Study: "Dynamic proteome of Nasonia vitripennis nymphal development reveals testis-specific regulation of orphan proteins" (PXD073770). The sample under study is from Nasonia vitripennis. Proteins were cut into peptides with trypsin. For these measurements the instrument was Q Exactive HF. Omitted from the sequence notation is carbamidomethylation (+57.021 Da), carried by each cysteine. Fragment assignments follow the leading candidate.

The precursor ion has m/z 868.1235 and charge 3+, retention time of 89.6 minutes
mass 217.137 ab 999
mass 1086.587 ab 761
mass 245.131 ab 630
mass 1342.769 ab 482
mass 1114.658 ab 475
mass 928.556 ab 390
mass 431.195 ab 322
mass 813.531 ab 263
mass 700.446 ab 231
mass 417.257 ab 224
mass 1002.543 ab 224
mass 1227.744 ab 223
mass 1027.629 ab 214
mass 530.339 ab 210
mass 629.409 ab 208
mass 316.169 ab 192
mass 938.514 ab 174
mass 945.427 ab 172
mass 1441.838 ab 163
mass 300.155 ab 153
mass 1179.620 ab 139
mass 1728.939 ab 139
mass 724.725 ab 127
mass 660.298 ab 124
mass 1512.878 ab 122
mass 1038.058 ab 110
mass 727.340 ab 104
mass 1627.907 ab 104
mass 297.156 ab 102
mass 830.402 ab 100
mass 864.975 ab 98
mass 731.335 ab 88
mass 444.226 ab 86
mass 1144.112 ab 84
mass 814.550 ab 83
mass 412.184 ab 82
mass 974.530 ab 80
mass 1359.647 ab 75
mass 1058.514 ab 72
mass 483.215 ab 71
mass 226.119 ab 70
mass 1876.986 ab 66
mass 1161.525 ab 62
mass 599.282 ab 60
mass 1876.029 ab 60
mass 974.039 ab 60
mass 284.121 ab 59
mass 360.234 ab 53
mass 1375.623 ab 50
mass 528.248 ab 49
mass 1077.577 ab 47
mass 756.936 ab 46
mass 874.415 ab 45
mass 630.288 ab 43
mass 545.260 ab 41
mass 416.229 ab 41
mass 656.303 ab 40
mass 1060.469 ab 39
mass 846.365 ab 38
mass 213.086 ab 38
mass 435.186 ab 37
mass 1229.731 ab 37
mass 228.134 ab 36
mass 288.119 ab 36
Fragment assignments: 217.137 -> a2+, 1086.587 -> y22++, 245.131 -> b2+, 1342.769 -> y13+, 1114.658 -> y11+, 928.556 -> y9+, 431.195 -> b4+, 813.531 -> y8+, 700.446 -> y7+, 417.257 -> y4+, 1002.543 -> y20++, 1227.744 -> y12+, 1027.629 -> y10+, 530.339 -> y5+, 629.409 -> y6+, 316.169 -> b3+, 938.514 -> y18++, 1441.838 -> y14+, 300.155 -> int. LAD, 1179.620 -> y24++, 1728.939 -> y17+, 1512.878 -> y15+, 1038.058 -> y21++, 727.340 -> b8+, 1627.907 -> y16+, 297.156 -> int. PAGA, 864.975 -> y17++, 444.226 -> int. PAGAF, 1144.112 -> y23++, 226.119 -> int. PAG, 1161.525 -> b12+, 599.282 -> b6+, 1876.029 -> y18+, 974.039 -> y19++, 360.234 -> y3+, 1375.623 -> b14+, 528.248 -> b5+, 1077.577 -> y22-H2O++, 756.936 -> y15++, 874.415 -> b9+, 656.303 -> b7+, 213.086 -> int. DP, 435.186 -> int. AFTD, 228.134 -> int. LGG, 288.119 -> int. TDA
Putative IDs: {"MLADPAGAFTDAVDLSVDLAVLGGKR": "confident"}
Modifications: none
Explained intensity: 85%
Bonds covered: 22 of 25
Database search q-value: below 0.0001
Species: Nasonia vitripennis
Observed mass: 2601.349 Da
Order not fixed by the main ion series: M1-L2, G24-R26